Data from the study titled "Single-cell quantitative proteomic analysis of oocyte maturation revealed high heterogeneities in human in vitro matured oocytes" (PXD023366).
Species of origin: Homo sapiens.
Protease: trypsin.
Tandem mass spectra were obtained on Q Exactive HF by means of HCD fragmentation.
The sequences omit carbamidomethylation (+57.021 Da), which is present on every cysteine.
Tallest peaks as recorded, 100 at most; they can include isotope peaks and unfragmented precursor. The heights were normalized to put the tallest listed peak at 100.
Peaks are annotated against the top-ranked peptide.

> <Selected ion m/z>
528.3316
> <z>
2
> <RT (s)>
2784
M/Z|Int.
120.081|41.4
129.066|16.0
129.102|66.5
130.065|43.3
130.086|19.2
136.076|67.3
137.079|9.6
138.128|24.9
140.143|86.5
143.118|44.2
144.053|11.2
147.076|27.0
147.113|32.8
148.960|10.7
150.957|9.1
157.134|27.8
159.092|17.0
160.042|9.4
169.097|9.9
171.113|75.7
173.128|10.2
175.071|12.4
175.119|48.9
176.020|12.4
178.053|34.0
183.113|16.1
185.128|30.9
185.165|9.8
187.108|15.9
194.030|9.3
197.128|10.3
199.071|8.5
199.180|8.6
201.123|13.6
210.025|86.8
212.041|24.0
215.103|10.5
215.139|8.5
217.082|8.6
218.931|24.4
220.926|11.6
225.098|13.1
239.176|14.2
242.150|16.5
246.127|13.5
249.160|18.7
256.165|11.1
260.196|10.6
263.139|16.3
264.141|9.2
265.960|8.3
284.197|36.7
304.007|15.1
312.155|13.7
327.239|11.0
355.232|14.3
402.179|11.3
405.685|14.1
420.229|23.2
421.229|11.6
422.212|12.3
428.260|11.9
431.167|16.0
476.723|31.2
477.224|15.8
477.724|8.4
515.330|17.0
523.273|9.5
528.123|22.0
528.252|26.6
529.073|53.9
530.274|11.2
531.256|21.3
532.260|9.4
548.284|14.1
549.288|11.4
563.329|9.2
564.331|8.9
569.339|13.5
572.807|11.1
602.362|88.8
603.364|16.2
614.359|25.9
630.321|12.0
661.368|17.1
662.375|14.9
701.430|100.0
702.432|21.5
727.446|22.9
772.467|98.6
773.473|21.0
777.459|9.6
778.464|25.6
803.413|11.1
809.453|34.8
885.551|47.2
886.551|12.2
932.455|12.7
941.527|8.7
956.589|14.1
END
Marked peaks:
  175.119 y1
  515.330 y4
  602.362 y5
  701.430 y6
  772.467 y7
  885.551 y8
  956.589 y9
  171.113 b2
  284.197 b3
  355.232 b4
  143.118 a2
  327.239 a4
  256.165 int. ALA
  603.364 y5 isotope
  702.432 y6 isotope
  773.473 y7 isotope
  886.551 y8 isotope
Putative IDs: {"VALAVSLNLR": "99%"}
Mods: none | Precursor mass error: -1.2 ppm | Share of listed intensity explained: 30% | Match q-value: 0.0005 | Protein's organism: Homo sapiens | Order not shown by the fragments: L7-L9